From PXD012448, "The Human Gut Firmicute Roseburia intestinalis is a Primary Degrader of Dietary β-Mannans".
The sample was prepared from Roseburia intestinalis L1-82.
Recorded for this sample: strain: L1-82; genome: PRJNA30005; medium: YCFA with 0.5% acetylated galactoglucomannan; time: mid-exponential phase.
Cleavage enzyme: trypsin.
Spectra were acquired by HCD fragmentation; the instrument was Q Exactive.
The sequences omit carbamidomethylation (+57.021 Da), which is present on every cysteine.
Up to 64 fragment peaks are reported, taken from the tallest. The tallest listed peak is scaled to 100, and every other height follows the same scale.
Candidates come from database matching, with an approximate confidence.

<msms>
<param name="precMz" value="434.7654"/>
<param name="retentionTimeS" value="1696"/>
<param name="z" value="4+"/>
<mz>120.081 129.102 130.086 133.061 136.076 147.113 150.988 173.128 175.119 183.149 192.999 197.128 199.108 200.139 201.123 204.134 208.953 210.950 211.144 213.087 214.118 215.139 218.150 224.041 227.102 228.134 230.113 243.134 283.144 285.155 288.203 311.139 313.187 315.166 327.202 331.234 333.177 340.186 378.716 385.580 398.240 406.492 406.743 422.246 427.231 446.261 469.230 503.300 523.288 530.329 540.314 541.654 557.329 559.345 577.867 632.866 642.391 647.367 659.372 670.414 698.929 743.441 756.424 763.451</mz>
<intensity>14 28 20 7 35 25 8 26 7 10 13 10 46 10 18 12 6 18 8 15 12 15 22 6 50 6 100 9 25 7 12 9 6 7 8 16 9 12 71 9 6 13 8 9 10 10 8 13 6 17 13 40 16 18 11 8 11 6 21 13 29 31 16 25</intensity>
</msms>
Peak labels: y1 = 147.113, y2 = 218.150, y3 = 331.234, y10^2 = 577.867, y10^3 = 385.580, y11^2 = 642.391, y12^2 = 698.929, y13^2 = 763.451, y14^3 = 541.654, y14^4 = 406.492, b2 = 211.144, b3 = 340.186, b8^3 = 327.202, y1-H2O = 129.102, y1-NH3 = 130.086, y2-H2O = 200.139, y2-NH3 = 201.123, a2 = 183.149, PEIE internal = 469.230, y14^4 iso1 = 406.743
Best match: LPEIEIRKPESILAK
How sure: secure, 99%
Mods: none; Elemental formula: C79H138N20O23; Precursor error: +4.7 ppm; Explained intensity: 30%; Bonds covered: 9 of 14; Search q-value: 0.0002; Neutral mass: 1735.032 Da; Residues the ladder does not order: I6-K8, P9-I12